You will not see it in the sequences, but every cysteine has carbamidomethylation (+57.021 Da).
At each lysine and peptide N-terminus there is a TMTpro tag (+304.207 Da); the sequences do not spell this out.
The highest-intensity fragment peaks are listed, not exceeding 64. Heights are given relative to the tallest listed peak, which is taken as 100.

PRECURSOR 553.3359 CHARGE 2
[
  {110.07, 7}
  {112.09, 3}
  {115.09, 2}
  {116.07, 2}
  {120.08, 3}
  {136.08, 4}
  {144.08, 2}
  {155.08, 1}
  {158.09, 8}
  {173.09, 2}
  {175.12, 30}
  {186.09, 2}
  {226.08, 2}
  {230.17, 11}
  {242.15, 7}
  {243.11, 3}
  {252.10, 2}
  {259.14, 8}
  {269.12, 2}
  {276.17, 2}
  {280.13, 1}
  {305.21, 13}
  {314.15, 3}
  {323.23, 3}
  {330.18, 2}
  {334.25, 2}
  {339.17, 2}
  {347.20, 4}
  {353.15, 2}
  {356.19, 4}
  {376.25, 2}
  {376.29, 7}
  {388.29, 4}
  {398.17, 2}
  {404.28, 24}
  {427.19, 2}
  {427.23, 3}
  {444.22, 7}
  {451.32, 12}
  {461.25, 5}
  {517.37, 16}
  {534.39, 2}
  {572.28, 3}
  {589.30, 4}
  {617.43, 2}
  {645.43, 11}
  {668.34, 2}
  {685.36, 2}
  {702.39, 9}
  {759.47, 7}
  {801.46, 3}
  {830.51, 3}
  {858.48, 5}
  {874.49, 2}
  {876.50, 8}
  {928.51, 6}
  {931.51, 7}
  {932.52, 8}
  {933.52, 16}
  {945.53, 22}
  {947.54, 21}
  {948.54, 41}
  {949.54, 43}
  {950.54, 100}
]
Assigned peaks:
| m/z | ion |
|---|---|
| 175.12 | y(1) |
| 276.17 | y(2) |
| 347.20 | y(3) |
| 461.25 | y(4) |
| 589.30 | y(5) |
| 702.39 | y(6) |
| 404.28 | b(1) |
| 517.37 | b(2) |
| 645.43 | b(3) |
| 759.47 | b(4) |
| 830.51 | b(5) |
| 158.09 | y(1)-NH3 |
| 259.14 | y(2)-NH3 |
| 330.18 | y(3)-NH3 |
| 444.22 | y(4)-NH3 |
| 572.28 | y(5)-NH3 |
| 685.36 | y(6)-NH3 |
| 376.29 | a(1) |
| 617.43 | a(3) |
| 314.15 | int(QNA) |
| 356.19 | int(LQN) |
| 427.23 | int(LQNA) |
| 112.09 | immonium R-NH3 |
| 305.21 | cleaved tag |
Best candidate: VLQNATR
Match confidence: 0.99
Molecular formula: C41[13C]7H85N13[15N]2O14; Calculated monoisotopic mass: 1104.6576 Da; Error: -0.3 ppm; Explained intensity: 33%; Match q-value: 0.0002; Protein: ELMO domain-containing protein 2 (Elmod2, Q8BGF6); Protein positions: 58-64; Taxon: Mus musculus; Neutral mass: 1104.657 Da

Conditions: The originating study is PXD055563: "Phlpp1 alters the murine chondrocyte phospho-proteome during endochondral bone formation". Origin (species): Mus musculus. Conditions of this sample: material: chondrocytes; extract: total protein (unenriched); fraction: 07. Enzyme used for proteolysis: trypsin. Source instrument: Orbitrap Fusion Lumos.